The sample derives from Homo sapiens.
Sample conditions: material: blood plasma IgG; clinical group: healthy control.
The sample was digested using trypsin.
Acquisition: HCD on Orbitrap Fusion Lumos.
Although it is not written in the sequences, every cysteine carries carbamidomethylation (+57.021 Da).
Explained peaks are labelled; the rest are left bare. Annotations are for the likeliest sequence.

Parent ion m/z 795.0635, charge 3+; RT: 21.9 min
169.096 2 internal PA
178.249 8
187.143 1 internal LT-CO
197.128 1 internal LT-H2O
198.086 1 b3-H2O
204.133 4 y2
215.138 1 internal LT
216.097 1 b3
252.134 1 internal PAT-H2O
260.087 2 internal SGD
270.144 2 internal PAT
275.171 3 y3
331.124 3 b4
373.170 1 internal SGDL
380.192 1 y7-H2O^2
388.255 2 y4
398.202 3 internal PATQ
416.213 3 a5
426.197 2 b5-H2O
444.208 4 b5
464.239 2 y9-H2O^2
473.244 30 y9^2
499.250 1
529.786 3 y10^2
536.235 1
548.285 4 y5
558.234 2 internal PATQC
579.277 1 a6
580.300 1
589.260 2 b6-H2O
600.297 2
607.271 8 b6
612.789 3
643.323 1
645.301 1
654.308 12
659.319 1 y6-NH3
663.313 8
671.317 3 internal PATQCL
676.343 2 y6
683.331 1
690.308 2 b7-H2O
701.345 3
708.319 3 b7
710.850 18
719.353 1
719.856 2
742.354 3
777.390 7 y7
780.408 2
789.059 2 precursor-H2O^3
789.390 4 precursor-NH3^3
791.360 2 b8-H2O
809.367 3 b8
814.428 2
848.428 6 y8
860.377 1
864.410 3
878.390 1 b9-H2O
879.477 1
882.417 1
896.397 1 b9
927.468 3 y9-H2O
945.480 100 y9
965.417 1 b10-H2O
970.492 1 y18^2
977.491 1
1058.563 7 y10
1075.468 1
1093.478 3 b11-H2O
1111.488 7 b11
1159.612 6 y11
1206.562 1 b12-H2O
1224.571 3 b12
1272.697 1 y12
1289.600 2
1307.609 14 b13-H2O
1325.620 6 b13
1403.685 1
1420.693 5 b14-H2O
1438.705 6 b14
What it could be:
#1 ASGDLYTTSSQLTLPATQCLAGK - 0.99
Monoisotopic mass: 2382.1737 Da | Cleavages seen: 18 of 22 | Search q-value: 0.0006 | Order not shown by the fragments: A1-G3, S10-Q11, G22-K23